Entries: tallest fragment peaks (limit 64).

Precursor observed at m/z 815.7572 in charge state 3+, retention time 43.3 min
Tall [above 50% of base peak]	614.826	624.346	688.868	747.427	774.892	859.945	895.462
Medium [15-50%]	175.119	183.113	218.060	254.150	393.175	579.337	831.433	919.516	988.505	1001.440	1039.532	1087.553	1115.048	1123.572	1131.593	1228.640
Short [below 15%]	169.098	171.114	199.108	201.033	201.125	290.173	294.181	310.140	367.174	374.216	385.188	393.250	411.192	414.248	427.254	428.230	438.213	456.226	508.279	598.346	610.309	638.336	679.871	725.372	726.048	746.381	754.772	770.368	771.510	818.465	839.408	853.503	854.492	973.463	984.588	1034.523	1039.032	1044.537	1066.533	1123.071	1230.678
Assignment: VTAPTWAGIGDEPPAEPVSRPAAR
Match probability: 99%
Mods: none
Theoretical neutral mass: 2444.2448 Da
Precursor error: +2.0 ppm
Bonds covered: 14 of 23
Measured neutral mass: 2444.250 Da
Residues the ladder does not order: V1-T2, P13-E16, P17-R20, P21-A23
Fragment ions:
y17^2+ 859.95
y12^2+ 624.35
y15^2+ 774.89
y18^2+ 895.46
y13^2+ 688.87
y21^2+ 1087.55
b2-H2O 183.11
y1 175.12
y19^2+ 988.51
y20^2+ 13C 1039.53
y22^2+ 13C 1123.57
y16^2+ 831.43
b3-H2O 254.15
y21^3+ 725.37
internal APTW 456.23
y20^2+ 1039.03
y14^2+ 746.38
internal PTW-H2O 367.17
y22^2+ 1123.07
internal PT 199.11
internal PTW 385.19
y8^2+ 427.25
y8 853.50
internal WAGI 428.23
internal AP 169.10
y4 414.25
internal GI 171.11
b6-H2O 638.34
b2 201.13
Further peaks fit a co-eluting peptide: GC[Carbamidomethyl]PPVVDFDC[Carbamidomethyl]APPDTAPAPVAHR [z=3] - b2 218.06, y5 579.34, y7 747.43, y8 818.47, y9 919.52, y11 1131.59, y12 1228.64

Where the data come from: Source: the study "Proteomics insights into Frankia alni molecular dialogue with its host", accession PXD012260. Source species: Frankia alni ACN14a. Sample details: strain: ACN14a. Proteolysis: trypsin. Mass spectrometer: Q Exactive.